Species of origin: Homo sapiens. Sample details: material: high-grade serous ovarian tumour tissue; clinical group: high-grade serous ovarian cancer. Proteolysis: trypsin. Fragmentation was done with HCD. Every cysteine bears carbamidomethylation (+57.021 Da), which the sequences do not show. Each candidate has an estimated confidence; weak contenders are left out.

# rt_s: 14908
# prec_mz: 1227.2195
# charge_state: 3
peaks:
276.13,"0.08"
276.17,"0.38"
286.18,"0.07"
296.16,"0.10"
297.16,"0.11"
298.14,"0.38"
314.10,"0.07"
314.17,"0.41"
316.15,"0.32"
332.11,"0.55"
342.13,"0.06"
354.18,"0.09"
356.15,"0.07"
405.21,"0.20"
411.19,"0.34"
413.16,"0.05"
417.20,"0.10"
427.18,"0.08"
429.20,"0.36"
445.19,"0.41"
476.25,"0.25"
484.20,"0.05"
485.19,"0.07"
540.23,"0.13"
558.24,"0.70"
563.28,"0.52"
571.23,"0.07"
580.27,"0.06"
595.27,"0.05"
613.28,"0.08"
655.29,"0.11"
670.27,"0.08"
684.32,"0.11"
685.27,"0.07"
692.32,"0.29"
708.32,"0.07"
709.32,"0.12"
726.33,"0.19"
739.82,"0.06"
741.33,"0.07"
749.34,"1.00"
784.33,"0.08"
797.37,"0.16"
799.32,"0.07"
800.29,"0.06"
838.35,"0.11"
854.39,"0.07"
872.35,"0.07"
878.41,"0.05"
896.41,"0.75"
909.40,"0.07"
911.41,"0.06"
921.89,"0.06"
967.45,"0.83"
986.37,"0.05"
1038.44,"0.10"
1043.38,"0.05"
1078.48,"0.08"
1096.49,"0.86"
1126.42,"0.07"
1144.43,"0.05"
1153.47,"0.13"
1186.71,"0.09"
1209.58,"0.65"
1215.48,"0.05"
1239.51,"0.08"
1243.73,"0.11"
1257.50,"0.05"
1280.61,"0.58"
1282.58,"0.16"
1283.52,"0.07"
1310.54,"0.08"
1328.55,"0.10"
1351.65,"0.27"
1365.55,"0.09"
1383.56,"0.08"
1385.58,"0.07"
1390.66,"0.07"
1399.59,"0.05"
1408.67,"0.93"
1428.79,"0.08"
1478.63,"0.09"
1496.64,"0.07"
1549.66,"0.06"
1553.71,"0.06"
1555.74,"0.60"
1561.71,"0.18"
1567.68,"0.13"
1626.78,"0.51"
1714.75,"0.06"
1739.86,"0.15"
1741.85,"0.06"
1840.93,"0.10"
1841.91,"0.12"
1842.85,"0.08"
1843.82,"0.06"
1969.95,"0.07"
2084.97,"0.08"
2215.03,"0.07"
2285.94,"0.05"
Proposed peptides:
- [Acetyl]-ALSDEPAAGGPEEEAEDETLAFGAALEAFGESAETR [secure]
Modified residues: acetylation on the N-terminus; Elemental formula: C156H235N39O64; Precursor error: +0.9 ppm; Backbone bonds with an ion: 26 of 35; From protein: Tubulin-specific chaperone D (TBCD, Q9BTW9); Position in protein: 2-37; Residues whose order the peaks leave open: A1-S3, P11-E16, E18-T19, T35-R36
Peak identities: 749.34 is y7; 1408.67 is y14; 1096.49 is y10; 967.45 is y9; 896.41 is y8; 558.24 is b5; 1209.58 is y11; 1555.74 is y15; 1280.61 is y12; 332.11 is internal SDE; 563.28 is y5; 1626.78 is y16; 445.19 is internal LSDE; 314.17 is b3; 276.17 is y2; 298.14 is internal EPA; 429.20 is b4; 411.19 is b4-H2O; 316.15 is internal LSD; 692.32 is y6; 1351.65 is y13; 476.25 is y4; 405.21 is y3; 726.33 is b7; 1561.71 is y31 2+; 797.37 is b8; 1739.86 is y17; 540.23 is b5-H2O; 297.16 is internal PAAG; 655.29 is b6; 296.16 is b3-H2O; 354.18 is internal PAAGG; 1078.48 is y10-H2O; 276.13 is internal AFG; 2084.97 is y20; 854.39 is b9; 356.15 is internal PEE; 286.18 is a3; 1969.95 is y19; 685.27 is internal PEEEAE; 708.32 is b7-H2O; 1390.66 is y14-H2O; 485.19 is internal PEEE; 342.13 is internal DEP; 911.41 is b10; 413.16 is internal DEPA; 878.41 is y8-H2O